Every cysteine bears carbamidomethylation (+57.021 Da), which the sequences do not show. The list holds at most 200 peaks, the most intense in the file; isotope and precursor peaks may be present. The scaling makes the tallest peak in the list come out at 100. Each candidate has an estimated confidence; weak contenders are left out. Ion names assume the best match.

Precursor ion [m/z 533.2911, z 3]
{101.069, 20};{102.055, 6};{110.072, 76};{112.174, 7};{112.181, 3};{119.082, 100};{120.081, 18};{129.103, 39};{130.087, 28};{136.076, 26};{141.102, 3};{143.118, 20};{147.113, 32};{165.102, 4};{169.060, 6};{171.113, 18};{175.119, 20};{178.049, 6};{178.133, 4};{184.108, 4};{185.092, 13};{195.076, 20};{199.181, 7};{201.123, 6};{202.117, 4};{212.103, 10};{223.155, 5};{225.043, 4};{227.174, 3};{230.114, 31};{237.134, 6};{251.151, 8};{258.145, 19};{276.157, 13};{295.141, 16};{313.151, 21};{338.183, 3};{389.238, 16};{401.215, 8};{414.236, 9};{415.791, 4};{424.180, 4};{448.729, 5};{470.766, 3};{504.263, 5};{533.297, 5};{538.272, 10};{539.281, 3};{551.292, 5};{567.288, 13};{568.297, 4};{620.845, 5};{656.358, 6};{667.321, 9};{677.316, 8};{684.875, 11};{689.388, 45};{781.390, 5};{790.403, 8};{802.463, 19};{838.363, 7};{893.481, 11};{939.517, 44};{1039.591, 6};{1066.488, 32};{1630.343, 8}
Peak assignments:
y1	147.113
y2	276.157
y3	389.238
y4	504.263
y6	689.388
y7	802.463
y8	939.517
y11^2	620.845
y12^2	656.358
y13^2	684.875
b2	230.114
y1-H2O	129.103
y1-NH3	130.087
y2-H2O	258.145
b2-H2O	212.103
a2	202.117
int TVH	338.183
int IGKD	414.236
Imm-Q	101.069
Imm-E	102.055
Imm-H	110.072
Leading candidate: TQGATTVHIGKDIEK (99%)
Modifications: none; Molecular formula: C68H116N20O24; Calculated monoisotopic mass: 1596.8471 Da; Explained intensity: 47%; From protein: Flagellin (TPE_2205, S6A8Z3); Order taken from the database: T1-Q2, T5-V7, G10-K11

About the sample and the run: Sample details: organism: Treponema pedis; material: cell pellet. Protein digestion was performed with trypsin. Measurements were performed with Q Exactive as the instrument.